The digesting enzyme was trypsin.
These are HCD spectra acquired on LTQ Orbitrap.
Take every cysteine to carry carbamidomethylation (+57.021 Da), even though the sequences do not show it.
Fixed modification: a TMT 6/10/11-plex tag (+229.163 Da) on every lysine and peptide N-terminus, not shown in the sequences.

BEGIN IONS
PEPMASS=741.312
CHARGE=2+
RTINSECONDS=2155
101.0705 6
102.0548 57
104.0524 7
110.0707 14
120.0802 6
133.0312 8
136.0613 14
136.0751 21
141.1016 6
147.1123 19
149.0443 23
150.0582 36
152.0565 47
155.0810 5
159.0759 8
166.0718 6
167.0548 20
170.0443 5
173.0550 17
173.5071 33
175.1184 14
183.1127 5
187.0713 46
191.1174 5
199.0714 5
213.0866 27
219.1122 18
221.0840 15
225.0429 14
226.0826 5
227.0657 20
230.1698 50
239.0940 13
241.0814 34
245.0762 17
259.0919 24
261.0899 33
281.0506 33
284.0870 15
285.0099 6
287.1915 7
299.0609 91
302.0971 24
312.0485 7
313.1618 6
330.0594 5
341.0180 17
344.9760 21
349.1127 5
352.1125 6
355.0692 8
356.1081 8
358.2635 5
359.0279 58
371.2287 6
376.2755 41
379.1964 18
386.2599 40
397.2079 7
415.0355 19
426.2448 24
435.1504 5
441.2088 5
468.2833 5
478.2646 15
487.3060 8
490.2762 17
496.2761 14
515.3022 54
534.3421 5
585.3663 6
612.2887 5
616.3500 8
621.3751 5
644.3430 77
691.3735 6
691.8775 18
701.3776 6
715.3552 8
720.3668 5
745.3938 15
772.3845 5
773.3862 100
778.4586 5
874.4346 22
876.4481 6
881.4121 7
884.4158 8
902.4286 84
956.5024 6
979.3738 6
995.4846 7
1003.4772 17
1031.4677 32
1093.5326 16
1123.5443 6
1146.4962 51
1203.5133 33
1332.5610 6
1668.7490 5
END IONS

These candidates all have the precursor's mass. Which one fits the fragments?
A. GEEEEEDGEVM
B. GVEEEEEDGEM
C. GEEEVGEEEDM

B: GVEEEEEDGEM. A count of matched b and y ions gives 3 for A, 11 for B and 4 for C.

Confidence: 99%
Marked peaks: 150.0582 = y1; 287.1915 = b1; 386.2599 = b2; 515.3022 = b3; 644.3430 = b4; 773.3862 = b5; 902.4286 = b6; 1031.4677 = b7; 1146.4962 = b8; 1203.5133 = b9; 1332.5610 = b10; 261.0899 = y2-H2O; 884.4158 = b6-H2O; 358.2635 = a2; 487.3060 = a3; 616.3500 = a4; 745.3938 = a5; 874.4346 = a6; 1003.4772 = a7; 284.0870 = int EDG-H2O; 302.0971 = int EDG; 102.0548 = Imm-E; 104.0524 = Imm-M; 230.1698 = whole tag